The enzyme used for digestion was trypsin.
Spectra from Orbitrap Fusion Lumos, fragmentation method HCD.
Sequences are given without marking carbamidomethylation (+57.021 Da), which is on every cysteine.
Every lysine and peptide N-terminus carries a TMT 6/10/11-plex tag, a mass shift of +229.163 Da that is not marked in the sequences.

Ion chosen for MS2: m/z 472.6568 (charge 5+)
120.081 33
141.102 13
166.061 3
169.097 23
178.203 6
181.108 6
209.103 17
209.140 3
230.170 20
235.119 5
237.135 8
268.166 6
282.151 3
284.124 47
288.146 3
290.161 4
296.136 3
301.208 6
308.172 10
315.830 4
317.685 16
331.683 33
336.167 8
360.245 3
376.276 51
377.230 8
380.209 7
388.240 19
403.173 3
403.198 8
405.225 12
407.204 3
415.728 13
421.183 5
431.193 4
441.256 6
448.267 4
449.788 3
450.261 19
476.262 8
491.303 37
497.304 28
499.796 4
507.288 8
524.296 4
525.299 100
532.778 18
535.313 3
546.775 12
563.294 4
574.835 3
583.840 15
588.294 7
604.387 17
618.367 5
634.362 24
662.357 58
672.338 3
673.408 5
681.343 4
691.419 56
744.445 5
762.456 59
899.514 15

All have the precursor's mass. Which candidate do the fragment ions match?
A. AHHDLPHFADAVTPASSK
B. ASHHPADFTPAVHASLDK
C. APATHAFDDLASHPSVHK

Candidate B, ASHHPADFTPAVHASLDK. Compare the matched b and y ions: 2 for A, 21 for B and 2 for C.

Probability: 99%
Annotated peaks: 120.081 -> imm. F, 141.102 -> int(PA-CO), 169.097 -> int(PA), 181.108 -> int(HA-CO), 209.103 -> int(HA), 209.140 -> int(VH-CO), 230.170 -> whole tag, 235.119 -> int(HP), 237.135 -> int(VH), 268.166 -> int(PAV), 284.124 -> int(PAD), 296.136 -> int(HAS), 301.208 -> b1, 308.172 -> int(AVH), 315.830 -> b7^3+, 331.683 -> b4^2+, 360.245 -> a2, 376.276 -> y1, 380.209 -> b5^2+, 388.240 -> b2, 405.225 -> int(PAVH), 415.728 -> b6^2+, 421.183 -> int(HPAD), 431.193 -> int(PADF), 441.256 -> y6-H2O^2+, 450.261 -> y6^2+, 476.262 -> int(PAVHA), 491.303 -> y2, 497.304 -> a3, 499.796 -> y7^2+, 507.288 -> b3-H2O, 525.299 -> b3, 535.313 -> y8^2+, 546.775 -> b8^2+, 563.294 -> int(PAVHAS), 574.835 -> y9-H2O^2+, 583.840 -> y9^2+, 588.294 -> b9-H2O^2+, 604.387 -> y3, 634.362 -> y10^2+, 662.357 -> b4, 672.338 -> b11-H2O^2+, 673.408 -> y4-H2O, 681.343 -> b11^2+, 691.419 -> y4, 744.445 -> y5-H2O, 762.456 -> y5, 899.514 -> y6